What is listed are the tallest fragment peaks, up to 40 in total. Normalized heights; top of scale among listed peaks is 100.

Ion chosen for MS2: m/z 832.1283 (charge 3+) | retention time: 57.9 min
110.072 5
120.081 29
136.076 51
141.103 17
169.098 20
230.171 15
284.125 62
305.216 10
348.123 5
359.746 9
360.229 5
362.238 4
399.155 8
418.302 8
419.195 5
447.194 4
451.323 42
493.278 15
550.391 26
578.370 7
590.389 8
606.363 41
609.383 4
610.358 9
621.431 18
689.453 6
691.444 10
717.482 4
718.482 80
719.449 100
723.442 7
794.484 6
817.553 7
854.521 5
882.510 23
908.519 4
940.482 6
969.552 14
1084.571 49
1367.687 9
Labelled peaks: 451.323 (y1), 550.391 (y2), 621.431 (y3), 718.482 (y4), 359.746 (y4++), 817.553 (y5), 362.238 (b1), 493.278 (b2), 606.363 (b3), 719.449 (b4), 882.510 (b5), 969.552 (b6), 1084.571 (b7), 1367.687 (b10), 578.370 (a3), 854.521 (a5), 141.103 (PA-CO internal), 169.098 (PA internal), 284.125 (DPA internal), 399.155 (DPAD internal), 120.081 (Imm-F), 136.076 (Imm-Y), 305.216 (intact tag)
Peptide call: (+304.21)-GMILYSDPADYFVPAVK(+304.21)
Confidence: confident, 99%
Mods: a TMTpro tag on the N-terminus and a TMTpro tag on K17; Formula: C105[13C]14H182N20[15N]4O31S; Calculated mass: 2493.3475 Da; Error: +6.3 ppm; Share of listed intensity explained: 85%; Residues the ladder does not order: P8-D10, Y11-F12

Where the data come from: Taxonomy: Mus musculus. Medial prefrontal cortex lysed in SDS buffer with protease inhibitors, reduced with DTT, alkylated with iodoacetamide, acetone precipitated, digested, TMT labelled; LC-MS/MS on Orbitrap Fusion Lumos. Recorded for this sample: material: medial prefrontal cortex. The protease here was trypsin. The data come from Orbitrap Fusion Lumos.